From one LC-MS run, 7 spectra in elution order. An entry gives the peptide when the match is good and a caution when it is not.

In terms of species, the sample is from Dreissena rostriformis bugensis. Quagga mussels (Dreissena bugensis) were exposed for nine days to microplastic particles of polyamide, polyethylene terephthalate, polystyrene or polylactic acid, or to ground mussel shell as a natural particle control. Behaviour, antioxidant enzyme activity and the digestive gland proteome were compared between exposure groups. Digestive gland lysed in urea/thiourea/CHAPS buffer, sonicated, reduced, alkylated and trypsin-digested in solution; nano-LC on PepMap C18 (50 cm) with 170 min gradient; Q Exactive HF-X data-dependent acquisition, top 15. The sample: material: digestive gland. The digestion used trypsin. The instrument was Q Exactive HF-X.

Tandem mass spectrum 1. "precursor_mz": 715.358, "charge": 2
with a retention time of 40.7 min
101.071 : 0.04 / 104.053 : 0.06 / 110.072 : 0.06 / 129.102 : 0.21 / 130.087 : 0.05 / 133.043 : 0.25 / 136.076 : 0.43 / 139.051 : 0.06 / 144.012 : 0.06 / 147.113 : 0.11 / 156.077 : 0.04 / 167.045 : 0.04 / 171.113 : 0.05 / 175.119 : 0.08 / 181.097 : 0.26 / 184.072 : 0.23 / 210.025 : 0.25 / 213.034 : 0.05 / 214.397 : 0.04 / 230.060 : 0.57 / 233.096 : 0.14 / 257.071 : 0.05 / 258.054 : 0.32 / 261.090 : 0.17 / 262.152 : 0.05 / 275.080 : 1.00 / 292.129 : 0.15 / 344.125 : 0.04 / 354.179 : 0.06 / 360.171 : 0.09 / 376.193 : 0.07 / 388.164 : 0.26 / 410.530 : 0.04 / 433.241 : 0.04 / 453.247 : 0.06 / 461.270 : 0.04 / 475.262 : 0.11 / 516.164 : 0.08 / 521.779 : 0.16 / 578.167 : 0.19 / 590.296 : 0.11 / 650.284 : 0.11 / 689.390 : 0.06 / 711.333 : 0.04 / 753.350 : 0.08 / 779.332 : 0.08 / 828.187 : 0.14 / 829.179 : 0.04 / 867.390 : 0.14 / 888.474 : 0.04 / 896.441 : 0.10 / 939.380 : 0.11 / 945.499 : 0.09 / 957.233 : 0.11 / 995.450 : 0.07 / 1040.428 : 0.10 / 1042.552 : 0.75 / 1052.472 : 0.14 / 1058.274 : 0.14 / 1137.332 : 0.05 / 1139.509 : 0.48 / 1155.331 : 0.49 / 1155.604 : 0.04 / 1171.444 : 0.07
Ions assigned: y1 at 147.113, y4 at 461.270, y8 at 888.474, y9 at 945.499, y10 at 1042.552, y10++ at 521.779, b2 at 275.080, b3 at 388.164, y1-H2O at 129.102, y1-NH3 at 130.087, b2-H2O at 257.071, b2-NH3 at 258.054, a1 at 133.043, a3 at 360.171, imm(Q) at 101.071
First choice: C(+57.02)NLPGGQVE(+14.02)EGKK
P(correct): 0.55
Competing matches: C(+57.02)NLPGGQVEE(+14.02)GKK (0.10)

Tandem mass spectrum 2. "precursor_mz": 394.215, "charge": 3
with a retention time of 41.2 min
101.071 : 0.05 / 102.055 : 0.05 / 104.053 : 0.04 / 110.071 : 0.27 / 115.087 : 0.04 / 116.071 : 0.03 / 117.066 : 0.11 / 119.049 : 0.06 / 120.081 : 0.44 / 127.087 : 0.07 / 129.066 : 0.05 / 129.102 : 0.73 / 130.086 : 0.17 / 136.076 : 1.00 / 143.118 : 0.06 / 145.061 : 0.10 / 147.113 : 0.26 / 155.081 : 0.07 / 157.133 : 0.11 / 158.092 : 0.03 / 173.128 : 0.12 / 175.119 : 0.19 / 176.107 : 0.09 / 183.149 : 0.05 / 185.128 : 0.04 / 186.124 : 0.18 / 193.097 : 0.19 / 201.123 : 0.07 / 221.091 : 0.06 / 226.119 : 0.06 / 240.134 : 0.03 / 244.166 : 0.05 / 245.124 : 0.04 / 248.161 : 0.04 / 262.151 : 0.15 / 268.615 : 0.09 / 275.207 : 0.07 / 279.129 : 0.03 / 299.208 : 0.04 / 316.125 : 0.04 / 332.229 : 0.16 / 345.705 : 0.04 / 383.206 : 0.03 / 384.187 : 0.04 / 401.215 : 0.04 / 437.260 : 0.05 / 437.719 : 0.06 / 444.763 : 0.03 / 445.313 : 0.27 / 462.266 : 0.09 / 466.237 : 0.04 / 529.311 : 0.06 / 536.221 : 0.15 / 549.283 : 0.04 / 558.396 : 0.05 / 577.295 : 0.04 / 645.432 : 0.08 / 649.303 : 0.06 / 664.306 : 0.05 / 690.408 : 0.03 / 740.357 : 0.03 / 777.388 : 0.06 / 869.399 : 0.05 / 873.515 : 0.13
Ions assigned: y1 at 147.113, y2 at 275.207, y3 at 332.229, y4 at 445.313, y5 at 558.396, y6 at 645.432, y9 at 873.515, y9++ at 437.260, b2 at 145.061, y1-H2O at 129.102, y1-NH3 at 130.086, a2 at 117.066, LGK internal at 299.208, GGNS internal at 316.125, imm(Y) at 136.076
First choice: SGYGGNSILGKK
P(correct): 0.50
Competing matches: SGYGGNSLLGKK (0.50)

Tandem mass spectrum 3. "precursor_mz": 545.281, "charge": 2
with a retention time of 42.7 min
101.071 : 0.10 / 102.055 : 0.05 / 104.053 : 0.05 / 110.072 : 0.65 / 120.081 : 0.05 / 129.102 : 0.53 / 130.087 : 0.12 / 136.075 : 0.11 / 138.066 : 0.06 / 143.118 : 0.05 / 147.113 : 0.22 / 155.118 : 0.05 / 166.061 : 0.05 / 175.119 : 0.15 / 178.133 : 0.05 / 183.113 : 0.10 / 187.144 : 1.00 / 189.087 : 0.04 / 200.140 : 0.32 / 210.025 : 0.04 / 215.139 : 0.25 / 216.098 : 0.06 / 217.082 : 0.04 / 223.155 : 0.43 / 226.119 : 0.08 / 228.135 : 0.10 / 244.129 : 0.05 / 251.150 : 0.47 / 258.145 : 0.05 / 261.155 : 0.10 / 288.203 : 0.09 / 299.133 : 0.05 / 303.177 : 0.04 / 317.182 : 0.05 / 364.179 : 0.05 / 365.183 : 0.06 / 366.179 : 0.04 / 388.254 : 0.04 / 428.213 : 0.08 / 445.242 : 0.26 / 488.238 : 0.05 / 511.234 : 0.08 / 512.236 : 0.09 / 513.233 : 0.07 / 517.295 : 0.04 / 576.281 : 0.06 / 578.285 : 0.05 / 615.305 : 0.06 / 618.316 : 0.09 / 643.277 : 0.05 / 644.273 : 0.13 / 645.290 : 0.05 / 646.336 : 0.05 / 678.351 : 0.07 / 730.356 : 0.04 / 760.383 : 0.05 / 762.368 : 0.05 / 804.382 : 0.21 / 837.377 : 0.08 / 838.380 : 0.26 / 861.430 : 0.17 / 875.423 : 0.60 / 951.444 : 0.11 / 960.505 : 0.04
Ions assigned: y1 at 147.113, y3 at 388.254, y4 at 517.295, y5 at 646.336, y7 at 861.430, b2 at 228.135, y1-H2O at 129.102, y1-NH3 at 130.087, y2-NH3 at 258.145, a2 at 200.140, imm(Q) at 101.071, imm(E) at 102.055
First choice: NLSQEELQK as its M+1 isotope
P(correct): 0.85
Competing matches: -
Monoisotopic mass: 1087.5510 Da

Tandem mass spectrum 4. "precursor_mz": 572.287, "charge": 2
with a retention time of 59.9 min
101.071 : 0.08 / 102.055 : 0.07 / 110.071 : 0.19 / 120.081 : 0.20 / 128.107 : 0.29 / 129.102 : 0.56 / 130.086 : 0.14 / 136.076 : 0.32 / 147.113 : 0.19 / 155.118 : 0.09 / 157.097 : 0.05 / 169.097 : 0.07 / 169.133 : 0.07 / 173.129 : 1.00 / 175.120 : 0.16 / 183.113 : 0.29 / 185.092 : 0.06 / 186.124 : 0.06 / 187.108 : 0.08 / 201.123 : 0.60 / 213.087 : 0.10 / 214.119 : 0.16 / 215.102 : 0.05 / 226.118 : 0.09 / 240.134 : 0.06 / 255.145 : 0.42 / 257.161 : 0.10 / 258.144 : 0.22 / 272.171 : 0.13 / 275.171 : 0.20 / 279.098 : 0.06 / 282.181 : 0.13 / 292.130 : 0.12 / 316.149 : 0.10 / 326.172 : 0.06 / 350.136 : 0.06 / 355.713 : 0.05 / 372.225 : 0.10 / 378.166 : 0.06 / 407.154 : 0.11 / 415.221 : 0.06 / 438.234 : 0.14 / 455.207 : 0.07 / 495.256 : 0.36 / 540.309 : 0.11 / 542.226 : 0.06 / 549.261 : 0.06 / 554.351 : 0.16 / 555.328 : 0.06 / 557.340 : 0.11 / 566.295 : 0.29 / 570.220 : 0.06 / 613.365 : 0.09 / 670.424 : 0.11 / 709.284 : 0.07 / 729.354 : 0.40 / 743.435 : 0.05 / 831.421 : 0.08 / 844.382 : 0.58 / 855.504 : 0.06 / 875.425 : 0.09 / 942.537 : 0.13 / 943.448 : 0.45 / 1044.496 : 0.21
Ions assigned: y1 at 147.113, y2 at 275.171, y3 at 438.234, y4 at 495.256, y5 at 566.295, y6 at 729.354, y7 at 844.382, y8 at 943.448, y9 at 1044.496, b2 at 201.123, b4 at 415.221, y1-H2O at 129.102, y1-NH3 at 130.086, y2-H2O at 257.161, y2-NH3 at 258.144, y5-NH3 at 549.261, b2-H2O at 183.113, b3-H2O at 282.181, a2 at 173.129, VD-CO internal at 187.108, VD internal at 215.102, DY internal at 279.098, YQ internal at 292.130, TVD internal at 316.149, DYA internal at 350.136, VDY internal at 378.166, DYAG internal at 407.154, imm(Q) at 101.071, imm(Y) at 136.076
First choice: VTVDYAGYQK
P(correct): 0.99
Competing matches: -
Monoisotopic mass: 1142.5608 Da; Termini: one end was not made by the enzyme

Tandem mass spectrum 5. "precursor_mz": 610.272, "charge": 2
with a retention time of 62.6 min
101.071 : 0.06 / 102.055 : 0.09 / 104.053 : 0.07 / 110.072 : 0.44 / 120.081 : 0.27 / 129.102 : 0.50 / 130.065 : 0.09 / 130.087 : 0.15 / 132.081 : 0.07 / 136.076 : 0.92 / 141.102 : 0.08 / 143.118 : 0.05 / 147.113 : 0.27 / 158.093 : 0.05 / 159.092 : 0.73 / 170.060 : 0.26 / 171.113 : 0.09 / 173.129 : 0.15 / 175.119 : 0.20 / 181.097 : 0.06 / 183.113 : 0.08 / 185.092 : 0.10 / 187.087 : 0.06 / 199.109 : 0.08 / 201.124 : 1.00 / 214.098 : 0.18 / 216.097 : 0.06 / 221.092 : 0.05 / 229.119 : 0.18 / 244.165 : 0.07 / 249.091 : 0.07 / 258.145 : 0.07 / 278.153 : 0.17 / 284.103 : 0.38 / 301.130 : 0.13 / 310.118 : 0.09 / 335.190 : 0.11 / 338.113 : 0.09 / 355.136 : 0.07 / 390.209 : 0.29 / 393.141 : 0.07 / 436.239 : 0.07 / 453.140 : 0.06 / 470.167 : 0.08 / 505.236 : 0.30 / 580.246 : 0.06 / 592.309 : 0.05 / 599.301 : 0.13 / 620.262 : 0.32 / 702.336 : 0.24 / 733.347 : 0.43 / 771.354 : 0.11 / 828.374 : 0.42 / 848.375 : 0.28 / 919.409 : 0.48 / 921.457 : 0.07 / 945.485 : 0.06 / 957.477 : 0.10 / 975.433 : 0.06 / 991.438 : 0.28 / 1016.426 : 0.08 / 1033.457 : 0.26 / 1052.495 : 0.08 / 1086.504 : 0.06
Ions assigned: none made
First choice: unidentified

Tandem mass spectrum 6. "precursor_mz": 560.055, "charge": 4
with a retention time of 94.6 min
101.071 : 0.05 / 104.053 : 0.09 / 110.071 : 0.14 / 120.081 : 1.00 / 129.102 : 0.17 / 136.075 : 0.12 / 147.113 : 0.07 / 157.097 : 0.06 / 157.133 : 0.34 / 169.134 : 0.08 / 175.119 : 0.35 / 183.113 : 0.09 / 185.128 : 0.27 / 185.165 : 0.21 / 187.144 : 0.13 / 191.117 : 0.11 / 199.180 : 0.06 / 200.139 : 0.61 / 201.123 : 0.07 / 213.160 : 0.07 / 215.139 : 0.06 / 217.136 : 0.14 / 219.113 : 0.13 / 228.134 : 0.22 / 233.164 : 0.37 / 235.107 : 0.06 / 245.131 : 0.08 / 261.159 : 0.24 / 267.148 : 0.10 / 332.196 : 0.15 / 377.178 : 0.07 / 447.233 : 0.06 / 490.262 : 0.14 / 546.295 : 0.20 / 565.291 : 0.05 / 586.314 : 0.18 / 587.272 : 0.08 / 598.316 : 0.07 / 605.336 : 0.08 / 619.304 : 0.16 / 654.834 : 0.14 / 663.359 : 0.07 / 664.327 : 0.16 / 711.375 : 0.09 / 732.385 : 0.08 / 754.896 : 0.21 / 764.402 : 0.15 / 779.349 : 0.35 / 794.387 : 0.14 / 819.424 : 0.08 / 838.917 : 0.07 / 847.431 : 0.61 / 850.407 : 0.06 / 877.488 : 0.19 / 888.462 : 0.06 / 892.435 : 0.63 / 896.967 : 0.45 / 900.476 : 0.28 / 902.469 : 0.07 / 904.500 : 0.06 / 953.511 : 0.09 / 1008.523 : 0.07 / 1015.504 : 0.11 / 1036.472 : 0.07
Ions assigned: y1 at 147.113, y4 at 490.262, y5 at 619.304, y6 at 732.385, y8 at 900.476, y9 at 1015.504, y10++ at 586.314, y11++ at 654.834, y12++ at 711.375, y13++ at 754.896, y15++ at 847.431, y15+++ at 565.291, y16++ at 896.967, y16+++ at 598.316, y17++ at 953.511, b2 at 185.128, b3 at 332.196, y1-H2O at 129.102, y15-NH3++ at 838.917, y16-NH3++ at 888.462, a2 at 157.133, VG internal at 157.097, SI-H2O internal at 183.113, LV-CO internal at 185.165, AF-CO internal at 191.117, SI internal at 201.123, LV internal at 213.160, AF internal at 219.113, FL-CO internal at 233.164, FL internal at 261.159, imm(Q) at 101.071, imm(H) at 110.071, imm(F) at 120.081
First choice: LAFLVGQSIHRDPAIELS(+27.99)DK
P(correct): 0.85
Competing matches: -
Monoisotopic mass: 2236.1852 Da

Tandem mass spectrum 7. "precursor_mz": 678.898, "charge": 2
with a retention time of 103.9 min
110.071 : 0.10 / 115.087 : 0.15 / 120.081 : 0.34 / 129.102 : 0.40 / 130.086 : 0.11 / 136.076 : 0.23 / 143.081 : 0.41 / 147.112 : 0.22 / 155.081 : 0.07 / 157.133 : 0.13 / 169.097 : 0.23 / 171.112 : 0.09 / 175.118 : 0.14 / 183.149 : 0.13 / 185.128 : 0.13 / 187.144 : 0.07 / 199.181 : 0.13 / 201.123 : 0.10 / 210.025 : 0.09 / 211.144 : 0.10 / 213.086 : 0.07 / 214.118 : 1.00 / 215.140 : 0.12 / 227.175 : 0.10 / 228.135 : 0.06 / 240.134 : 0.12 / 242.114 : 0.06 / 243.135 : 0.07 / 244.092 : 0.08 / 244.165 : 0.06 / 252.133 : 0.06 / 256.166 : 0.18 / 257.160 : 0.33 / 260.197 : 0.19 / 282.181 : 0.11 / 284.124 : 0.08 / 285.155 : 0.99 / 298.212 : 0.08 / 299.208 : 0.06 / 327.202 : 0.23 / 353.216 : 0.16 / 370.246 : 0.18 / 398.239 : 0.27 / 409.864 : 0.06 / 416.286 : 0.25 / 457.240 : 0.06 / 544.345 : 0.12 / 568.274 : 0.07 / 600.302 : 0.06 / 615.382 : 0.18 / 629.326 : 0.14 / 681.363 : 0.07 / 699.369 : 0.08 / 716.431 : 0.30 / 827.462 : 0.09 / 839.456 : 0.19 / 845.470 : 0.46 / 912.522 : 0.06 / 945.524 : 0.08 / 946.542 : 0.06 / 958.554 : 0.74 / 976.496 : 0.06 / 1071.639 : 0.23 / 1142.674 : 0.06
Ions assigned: y1 at 147.112, y2 at 260.197, y4 at 416.286, y5 at 544.345, y6 at 615.382, y7 at 716.431, y8 at 845.470, y9 at 958.554, y10 at 1071.639, y11 at 1142.674, b2 at 143.081, b3 at 214.118, b4 at 285.155, b5 at 398.239, y1-H2O at 129.102, y1-NH3 at 130.086, y8-H2O at 827.462, a2 at 115.087, a4 at 257.160, a5 at 370.246, AI-CO internal at 157.133, AI internal at 185.128, IL-CO internal at 199.181, LE-CO internal at 215.140, IL internal at 227.175, LE internal at 243.135, AAI internal at 256.166, AIL internal at 298.212, AAAI internal at 327.202
First choice: AAAAILETAQGVLK as its M+1 isotope
P(correct): 0.99
Competing matches: -
Monoisotopic mass: 1354.7820 Da